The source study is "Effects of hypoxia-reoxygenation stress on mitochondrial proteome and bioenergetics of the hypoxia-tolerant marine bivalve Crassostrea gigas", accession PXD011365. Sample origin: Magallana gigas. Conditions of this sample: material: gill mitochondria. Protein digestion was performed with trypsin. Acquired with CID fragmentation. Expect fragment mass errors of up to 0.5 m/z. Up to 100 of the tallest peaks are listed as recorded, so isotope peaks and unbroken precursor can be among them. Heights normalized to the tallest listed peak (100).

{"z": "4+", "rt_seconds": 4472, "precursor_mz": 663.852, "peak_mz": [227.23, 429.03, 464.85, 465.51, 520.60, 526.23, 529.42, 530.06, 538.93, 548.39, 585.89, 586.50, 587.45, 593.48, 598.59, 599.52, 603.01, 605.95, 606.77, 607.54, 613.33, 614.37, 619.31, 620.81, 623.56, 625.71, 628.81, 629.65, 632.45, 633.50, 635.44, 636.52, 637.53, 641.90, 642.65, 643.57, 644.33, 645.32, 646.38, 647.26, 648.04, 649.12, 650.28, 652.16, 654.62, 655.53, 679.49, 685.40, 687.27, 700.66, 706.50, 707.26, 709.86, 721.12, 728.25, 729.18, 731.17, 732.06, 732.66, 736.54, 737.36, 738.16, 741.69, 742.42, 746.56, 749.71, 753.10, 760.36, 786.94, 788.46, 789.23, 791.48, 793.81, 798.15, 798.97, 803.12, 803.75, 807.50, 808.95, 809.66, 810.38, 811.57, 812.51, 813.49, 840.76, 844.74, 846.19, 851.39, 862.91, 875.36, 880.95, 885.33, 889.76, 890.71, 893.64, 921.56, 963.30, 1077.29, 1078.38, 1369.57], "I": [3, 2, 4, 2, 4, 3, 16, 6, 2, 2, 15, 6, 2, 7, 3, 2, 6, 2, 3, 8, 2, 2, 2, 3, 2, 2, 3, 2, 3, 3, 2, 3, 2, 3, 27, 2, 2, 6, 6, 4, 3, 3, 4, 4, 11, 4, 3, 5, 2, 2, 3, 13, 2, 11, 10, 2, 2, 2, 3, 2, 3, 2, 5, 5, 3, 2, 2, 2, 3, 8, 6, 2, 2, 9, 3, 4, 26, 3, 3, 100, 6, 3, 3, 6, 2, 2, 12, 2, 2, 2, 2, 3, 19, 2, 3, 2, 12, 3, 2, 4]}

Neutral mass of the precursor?
Taking the proton mass 1.00728 off the m/z and then multiplying by 4 gives 2651.379 Da.

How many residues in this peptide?
It has 23 residues.

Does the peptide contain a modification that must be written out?
None to report.

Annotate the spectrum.
227.23 b2, 529.42 y4, 585.89 y10^2, 707.26 y12^2, 728.25 b7, 729.18 b7 M+1, 788.46 y13^2, 798.15 b14^2, 809.66 y21^3, 846.19 y14^2, 875.36 b8, 889.76 y15^2, 963.30 y16^2, 1369.57 b12

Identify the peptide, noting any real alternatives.
  ILPTSSEFSDYEILENGDLLIKR 99%